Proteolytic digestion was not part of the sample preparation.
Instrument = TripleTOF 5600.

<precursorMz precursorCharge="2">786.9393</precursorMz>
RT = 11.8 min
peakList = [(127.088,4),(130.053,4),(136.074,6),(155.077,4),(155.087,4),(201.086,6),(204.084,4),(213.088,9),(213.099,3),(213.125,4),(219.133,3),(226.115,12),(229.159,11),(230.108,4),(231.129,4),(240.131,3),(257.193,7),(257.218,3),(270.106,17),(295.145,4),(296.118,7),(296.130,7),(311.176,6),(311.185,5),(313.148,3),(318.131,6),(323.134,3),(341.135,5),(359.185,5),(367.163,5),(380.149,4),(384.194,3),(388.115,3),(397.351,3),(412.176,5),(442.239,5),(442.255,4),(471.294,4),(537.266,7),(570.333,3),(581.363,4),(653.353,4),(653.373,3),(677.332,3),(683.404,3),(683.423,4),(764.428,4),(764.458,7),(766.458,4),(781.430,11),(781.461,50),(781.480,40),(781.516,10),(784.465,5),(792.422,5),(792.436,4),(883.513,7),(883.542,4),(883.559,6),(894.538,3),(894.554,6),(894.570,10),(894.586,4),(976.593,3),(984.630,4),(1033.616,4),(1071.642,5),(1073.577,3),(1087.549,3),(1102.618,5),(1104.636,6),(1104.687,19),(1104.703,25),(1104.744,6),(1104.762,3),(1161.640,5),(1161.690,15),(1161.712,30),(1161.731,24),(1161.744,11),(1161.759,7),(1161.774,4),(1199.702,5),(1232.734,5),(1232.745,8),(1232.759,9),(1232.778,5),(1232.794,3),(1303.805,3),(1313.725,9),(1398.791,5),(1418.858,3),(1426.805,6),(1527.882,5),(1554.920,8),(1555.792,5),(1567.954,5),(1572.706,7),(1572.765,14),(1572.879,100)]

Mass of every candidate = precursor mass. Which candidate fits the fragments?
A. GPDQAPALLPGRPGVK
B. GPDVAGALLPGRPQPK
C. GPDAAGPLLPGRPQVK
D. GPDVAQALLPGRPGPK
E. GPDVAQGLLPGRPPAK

GPDAAGPLLPGRPQVK, choice C. Matching b and y ions: 4 for A, 4 for B, 13 for C, 3 for D and 4 for E.

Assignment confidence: very likely
Explained peaks: 127.09 -> a2, 229.16 -> y2-NH3, 270.11 -> b3, 311.19 -> internal-PGR, 323.13 -> b4-H2O, 412.18 -> b5, 471.29 -> y4, 581.36 -> y11++, 764.43 -> y7-NH3, 781.46 -> y7, 792.42 -> b9, 894.55 -> y8, 1102.62 -> b12, 1104.69 -> y10, 1161.71 -> y11, 1232.75 -> y12, 1303.81 -> y13, 1398.79 -> a15, 1426.81 -> b15, 1572.88 -> p
Probable co-eluting peptide: GRLDKLTVTSQNLQ [z=2] - 442.24 -> b4, 570.33 -> b5, 683.42 -> b6, 784.47 -> b7, 883.54 -> b8, 1313.73 -> b12